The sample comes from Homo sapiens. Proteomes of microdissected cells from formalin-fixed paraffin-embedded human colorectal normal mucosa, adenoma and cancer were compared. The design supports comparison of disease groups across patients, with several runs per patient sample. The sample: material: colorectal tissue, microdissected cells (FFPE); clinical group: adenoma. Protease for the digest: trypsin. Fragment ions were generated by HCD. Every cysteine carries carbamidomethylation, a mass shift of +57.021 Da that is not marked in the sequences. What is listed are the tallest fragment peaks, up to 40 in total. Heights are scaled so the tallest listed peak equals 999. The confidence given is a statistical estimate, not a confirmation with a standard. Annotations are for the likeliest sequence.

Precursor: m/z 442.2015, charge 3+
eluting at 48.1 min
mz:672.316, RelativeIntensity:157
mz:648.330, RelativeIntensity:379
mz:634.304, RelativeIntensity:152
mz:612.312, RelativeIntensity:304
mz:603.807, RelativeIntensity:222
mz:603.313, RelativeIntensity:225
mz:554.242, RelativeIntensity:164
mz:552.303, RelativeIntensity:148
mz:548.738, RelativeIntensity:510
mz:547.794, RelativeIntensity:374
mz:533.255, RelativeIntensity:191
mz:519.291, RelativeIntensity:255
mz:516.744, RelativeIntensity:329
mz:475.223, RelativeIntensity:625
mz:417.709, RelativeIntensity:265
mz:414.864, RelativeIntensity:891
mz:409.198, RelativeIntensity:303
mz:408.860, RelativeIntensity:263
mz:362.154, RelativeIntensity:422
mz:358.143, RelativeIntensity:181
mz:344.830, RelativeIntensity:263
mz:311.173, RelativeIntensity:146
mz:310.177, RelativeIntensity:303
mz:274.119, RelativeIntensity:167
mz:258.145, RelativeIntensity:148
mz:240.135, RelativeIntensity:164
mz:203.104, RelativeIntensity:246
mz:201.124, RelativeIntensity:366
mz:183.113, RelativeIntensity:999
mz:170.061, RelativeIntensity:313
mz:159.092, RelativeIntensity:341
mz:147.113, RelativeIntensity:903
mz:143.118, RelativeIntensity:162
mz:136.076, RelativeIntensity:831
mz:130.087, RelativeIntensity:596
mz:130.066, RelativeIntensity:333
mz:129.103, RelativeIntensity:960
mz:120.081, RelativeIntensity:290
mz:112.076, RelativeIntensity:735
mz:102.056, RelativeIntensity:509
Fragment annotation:
mz,ion
102.056,a1
129.103,y1-18
130.087,y1-17
147.113,y1
159.092,imm. W
201.124,a2
358.143,b3-18
409.198,y6-17(2+)
417.709,y6(2+)
475.223,y7(2+)
516.744,y8-64(2+)
519.291,y4
548.738,y8(2+)
648.330,y5
Leading candidate: EVM(+15.99)DWEERSK
Chance of being right: 99%
Modified residues: oxidation on M3
Chemical formula: C55H85N15O21S
Calculated monoisotopic mass: 1323.5765 Da
Error: +4.6 ppm
Matched intensity: 43%
From protein: Mitogen-activated protein kinase 9 (MAPK9, P45984)
Protein positions: 359-368
Organism: Homo sapiens
Precursor neutral mass: 1323.583 Da